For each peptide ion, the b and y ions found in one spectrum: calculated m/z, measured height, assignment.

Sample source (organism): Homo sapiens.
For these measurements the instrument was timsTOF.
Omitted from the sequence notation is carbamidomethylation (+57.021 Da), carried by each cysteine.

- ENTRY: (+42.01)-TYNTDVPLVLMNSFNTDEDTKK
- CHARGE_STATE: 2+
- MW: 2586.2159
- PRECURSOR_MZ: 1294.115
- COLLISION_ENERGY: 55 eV
|ProductMz|Int. (%)|label|
|-----|-----|-----|
|307.129|78|b2|
|421.172|66|b3|
|522.219|41|b4|
|620.325|49|y5|
|637.246|76|b5|
|736.315|77|b6|
|833.368|68|b7|
|836.400|31|y7|
|950.443|36|y8|
|1045.520|100|b9|
|1158.604|81|b10|
|1298.586|44|y11|

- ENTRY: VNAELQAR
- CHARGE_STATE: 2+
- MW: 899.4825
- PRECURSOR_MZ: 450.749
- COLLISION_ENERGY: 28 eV
|ProductMz|Int. (%)|label|
|-----|-----|-----|
|214.119|25|b2|
|246.156|35|y2|
|285.156|21|b3|
|374.215|15|y3|
|414.198|12|b4|
|487.299|55|y4|
|527.282|22|b5|
|616.341|99|y5|
|687.378|100|y6|
|801.421|37|y7|

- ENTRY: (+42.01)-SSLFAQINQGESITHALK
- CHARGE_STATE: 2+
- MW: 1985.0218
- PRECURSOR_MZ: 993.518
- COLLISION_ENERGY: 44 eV
|ProductMz|Int. (%)|label|
|-----|-----|-----|
|331.234|36|y3|
|769.457|100|y7|
|955.521|32|y9|
|1083.579|34|y10|
|1197.622|42|y11|

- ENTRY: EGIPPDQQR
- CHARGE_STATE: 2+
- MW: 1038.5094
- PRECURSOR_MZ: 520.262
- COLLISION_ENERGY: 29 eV
|ProductMz|Int. (%)|label|
|-----|-----|-----|
|300.155|12|b3|
|303.178|4|y2|
|397.208|8|b4|
|431.236|6|y3|
|546.263|19|y4|
|643.316|92|y5|
|737.346|4|b7|
|740.369|100|y6|
|853.453|4|y7|
|910.474|3|y8|

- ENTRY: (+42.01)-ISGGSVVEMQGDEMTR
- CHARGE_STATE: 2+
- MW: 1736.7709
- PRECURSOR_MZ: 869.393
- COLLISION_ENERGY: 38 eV
|ProductMz|Int. (%)|label|
|-----|-----|-----|
|357.177|27|b4|
|407.207|37|y3|
|444.209|100|b5|
|536.250|46|y4|
|543.277|56|b6|
|642.346|63|b7|
|708.298|34|y6|
|771.388|58|b8|
|836.357|22|y7|
|967.397|44|y8|
|1030.487|25|b10|
|1096.440|28|y9|
|1195.508|32|y10|
|1294.577|18|y11|
|1381.609|25|y12|
|1582.684|24|y15|